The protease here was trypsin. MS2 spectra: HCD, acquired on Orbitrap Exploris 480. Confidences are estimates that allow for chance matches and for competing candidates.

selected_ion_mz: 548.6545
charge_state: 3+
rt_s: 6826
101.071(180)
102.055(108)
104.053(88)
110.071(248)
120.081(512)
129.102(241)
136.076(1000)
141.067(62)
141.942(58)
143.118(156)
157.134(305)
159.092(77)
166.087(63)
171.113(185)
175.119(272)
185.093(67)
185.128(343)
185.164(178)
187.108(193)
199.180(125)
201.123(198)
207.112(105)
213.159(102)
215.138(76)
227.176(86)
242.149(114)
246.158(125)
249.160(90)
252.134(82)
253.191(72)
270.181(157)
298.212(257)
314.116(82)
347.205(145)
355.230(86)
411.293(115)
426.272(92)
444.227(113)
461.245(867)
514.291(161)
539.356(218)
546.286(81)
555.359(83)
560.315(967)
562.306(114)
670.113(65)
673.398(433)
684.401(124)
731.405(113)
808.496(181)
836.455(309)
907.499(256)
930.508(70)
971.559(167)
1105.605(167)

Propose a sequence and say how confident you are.
LALLQPTAYLVNTAR
Certainty: 0.99

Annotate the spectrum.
{"Imm-Q": 101.071, "Imm-Y": 136.076, "a2": 157.134, "y1": 175.119, "b2": 185.128, "int LV-CO": 185.164, "int LL-CO": 199.180, "int LV": 213.159, "int LL": 227.176, "int LQ": 242.149, "y2": 246.158, "b3": 298.212, "y3": 347.205, "b4": 411.293, "int ALLQ": 426.272, "y4-NH3": 444.227, "y4": 461.245, "b5": 539.356, "y5": 560.315, "y6": 673.398, "b8": 808.496, "y7": 836.455, "y8": 907.499, "b9": 971.559, "y10": 1105.605}

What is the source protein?
Glyoxylate reductase (gyaR1, Q1MN18, Rhizobium johnstonii), residues 232 to 246 (other genes whose proteins hold it: 12).